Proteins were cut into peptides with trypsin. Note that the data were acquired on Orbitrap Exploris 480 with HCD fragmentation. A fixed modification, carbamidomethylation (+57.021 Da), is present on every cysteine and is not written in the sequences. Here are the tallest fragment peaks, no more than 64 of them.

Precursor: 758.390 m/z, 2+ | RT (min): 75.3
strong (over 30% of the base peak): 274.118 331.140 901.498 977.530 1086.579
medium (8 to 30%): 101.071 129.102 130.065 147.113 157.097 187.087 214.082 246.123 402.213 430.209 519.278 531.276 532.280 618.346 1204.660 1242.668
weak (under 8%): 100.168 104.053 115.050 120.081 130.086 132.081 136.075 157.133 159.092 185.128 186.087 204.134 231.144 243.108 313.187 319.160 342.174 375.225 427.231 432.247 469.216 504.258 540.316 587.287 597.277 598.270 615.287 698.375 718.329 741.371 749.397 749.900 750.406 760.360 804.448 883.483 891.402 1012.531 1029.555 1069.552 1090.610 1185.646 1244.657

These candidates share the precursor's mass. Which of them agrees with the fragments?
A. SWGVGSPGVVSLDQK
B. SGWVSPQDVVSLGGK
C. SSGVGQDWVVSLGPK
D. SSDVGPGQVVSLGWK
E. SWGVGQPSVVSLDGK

E fits best.

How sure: 0.99
Ion assignments: 901.498 = y9; 1086.579 = y11; 331.140 = b3; 274.118 = b2; 246.123 = a2; 129.102 = y1-H2O; 1242.668 = y13; 519.278 = y5; 402.213 = a4; 618.346 = y6; 147.113 = y1; 101.071 = imm(Q); 430.209 = b4; 157.097 = internal GV; 204.134 = y2; 597.277 = b6-H2O; 159.092 = imm(W); 1185.646 = y12; 1012.531 = y10-NH3; 186.087 = internal GQ; 319.160 = y3; 883.483 = y9-H2O; 1029.555 = y10; 615.287 = b6; 1069.552 = y11-NH3; 432.247 = y4; 130.086 = y1-NH3; 469.216 = b5-H2O; 804.448 = y8
Probable co-eluting peptide: IAQNLPNYTIEIK (2+), giving 185.128 = b2; 313.187 = b3; 427.231 = b4; 540.316 = b5; 977.530 = y8; 1090.610 = y9; 1204.660 = y10